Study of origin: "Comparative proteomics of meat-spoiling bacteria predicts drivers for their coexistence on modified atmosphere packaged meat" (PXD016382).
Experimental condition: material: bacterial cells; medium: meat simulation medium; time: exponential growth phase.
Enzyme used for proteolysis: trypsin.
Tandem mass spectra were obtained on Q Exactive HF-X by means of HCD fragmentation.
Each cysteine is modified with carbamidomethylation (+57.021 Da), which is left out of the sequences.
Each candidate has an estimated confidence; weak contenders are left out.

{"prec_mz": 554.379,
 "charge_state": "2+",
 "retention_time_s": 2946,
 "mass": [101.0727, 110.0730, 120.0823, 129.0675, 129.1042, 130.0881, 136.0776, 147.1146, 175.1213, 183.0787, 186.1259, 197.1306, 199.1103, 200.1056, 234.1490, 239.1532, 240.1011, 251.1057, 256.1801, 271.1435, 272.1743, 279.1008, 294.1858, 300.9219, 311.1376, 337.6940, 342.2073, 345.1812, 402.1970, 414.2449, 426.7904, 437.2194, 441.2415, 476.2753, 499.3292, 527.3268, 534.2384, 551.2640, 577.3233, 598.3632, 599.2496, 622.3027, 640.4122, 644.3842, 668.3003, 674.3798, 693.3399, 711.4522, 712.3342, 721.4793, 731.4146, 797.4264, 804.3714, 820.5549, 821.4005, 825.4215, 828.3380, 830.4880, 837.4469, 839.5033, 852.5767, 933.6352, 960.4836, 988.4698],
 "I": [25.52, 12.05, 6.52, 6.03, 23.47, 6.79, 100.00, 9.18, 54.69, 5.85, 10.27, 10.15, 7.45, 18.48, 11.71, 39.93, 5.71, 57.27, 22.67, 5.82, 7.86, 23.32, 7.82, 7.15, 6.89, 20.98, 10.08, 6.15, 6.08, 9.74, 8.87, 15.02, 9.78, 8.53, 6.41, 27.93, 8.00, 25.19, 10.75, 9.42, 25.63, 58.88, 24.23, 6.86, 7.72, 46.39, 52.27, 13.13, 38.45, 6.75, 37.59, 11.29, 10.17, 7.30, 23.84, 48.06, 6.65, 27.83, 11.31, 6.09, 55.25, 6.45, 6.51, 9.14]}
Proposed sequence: VRPVLGVVLR
Est. probability: 45%
Measured neutral mass: 1106.743 Da
Fragment annotation: 852.58 is y_8; 175.12 is y_1; 239.15 is b_2-NH3; 256.18 is b_2; 426.79 is y_8 2+; 820.55 is b_8; 721.48 is b_7; 933.64 is b_9